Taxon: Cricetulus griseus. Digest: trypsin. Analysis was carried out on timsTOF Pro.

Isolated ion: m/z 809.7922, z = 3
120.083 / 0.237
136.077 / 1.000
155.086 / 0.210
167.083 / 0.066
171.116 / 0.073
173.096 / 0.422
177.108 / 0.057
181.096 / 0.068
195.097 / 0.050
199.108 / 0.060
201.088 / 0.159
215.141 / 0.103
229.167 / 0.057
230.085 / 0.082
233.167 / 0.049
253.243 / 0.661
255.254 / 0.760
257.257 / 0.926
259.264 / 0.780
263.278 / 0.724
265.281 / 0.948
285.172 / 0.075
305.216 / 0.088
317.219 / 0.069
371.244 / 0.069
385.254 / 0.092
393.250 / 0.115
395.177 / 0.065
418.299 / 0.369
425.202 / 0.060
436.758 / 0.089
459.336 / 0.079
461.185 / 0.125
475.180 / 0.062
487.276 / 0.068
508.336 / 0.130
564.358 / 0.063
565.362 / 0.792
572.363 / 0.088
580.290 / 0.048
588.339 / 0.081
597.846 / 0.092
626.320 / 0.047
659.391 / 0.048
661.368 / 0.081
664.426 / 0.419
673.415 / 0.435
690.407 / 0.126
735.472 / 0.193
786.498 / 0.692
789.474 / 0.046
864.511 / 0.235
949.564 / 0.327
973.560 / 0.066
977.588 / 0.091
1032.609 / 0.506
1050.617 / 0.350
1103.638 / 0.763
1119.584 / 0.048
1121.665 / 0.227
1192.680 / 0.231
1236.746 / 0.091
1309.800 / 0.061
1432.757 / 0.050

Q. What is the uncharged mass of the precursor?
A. 2426.355 Da, i.e. (m/z − 1.00728) × 3.

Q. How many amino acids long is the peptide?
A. 18 residues in total.

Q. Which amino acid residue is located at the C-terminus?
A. Lysine, i.e. K.

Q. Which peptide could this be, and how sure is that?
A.
  [TMTpro]-LPGTIYTAAEEIEAVGGK[TMTpro]	0.99

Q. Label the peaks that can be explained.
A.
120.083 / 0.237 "n/a"
136.077 / 1.000 "immonium Y"
155.086 / 0.210 "n/a"
167.083 / 0.066 "n/a"
171.116 / 0.073 "n/a"
173.096 / 0.422 "n/a"
177.108 / 0.057 "n/a"
181.096 / 0.068 "n/a"
195.097 / 0.050 "n/a"
199.108 / 0.060 "n/a"
201.088 / 0.159 "int(AE)"
215.141 / 0.103 "n/a"
229.167 / 0.057 "n/a"
230.085 / 0.082 "n/a"
233.167 / 0.049 "n/a"
253.243 / 0.661 "n/a"
255.254 / 0.760 "n/a"
257.257 / 0.926 "n/a"
259.264 / 0.780 "n/a"
263.278 / 0.724 "n/a"
265.281 / 0.948 "n/a"
285.172 / 0.075 "n/a"
305.216 / 0.088 "n/a"
317.219 / 0.069 "n/a"
371.244 / 0.069 "n/a"
385.254 / 0.092 "n/a"
393.250 / 0.115 "n/a"
395.177 / 0.065 "n/a"
418.299 / 0.369 "b1"
425.202 / 0.060 "n/a"
436.758 / 0.089 "n/a"
459.336 / 0.079 "n/a"
461.185 / 0.125 "n/a"
475.180 / 0.062 "n/a"
487.276 / 0.068 "n/a"
508.336 / 0.130 "y2"
564.358 / 0.063 "n/a"
565.362 / 0.792 "y3"
572.363 / 0.088 "b3"
580.290 / 0.048 "n/a"
588.339 / 0.081 "n/a"
597.846 / 0.092 "n/a"
626.320 / 0.047 "n/a"
659.391 / 0.048 "n/a"
661.368 / 0.081 "n/a"
664.426 / 0.419 "y4"
673.415 / 0.435 "b4"
690.407 / 0.126 "n/a"
735.472 / 0.193 "y5"
786.498 / 0.692 "b5"
789.474 / 0.046 "n/a"
864.511 / 0.235 "y6"
949.564 / 0.327 "b6"
973.560 / 0.066 "n/a"
977.588 / 0.091 "y7"
1032.609 / 0.506 "b7-18"
1050.617 / 0.350 "b7"
1103.638 / 0.763 "b8-18"
1119.584 / 0.048 "n/a"
1121.665 / 0.227 "b8"
1192.680 / 0.231 "b9"
1236.746 / 0.091 "n/a"
1309.800 / 0.061 "n/a"
1432.757 / 0.050 "b11-18"

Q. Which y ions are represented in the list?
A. y2, y3, y4, y5, y6 and y7.

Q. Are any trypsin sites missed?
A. Zero.

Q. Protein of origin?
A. Hydroxysteroid dehydrogenase-like protein 2 (I79_012714, G3HPK0), residues 50 to 67; the same sequence is also encoded elsewhere (other genes: 3).

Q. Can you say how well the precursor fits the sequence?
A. The calculated m/z is 809.7924, so the error is -0.3 ppm.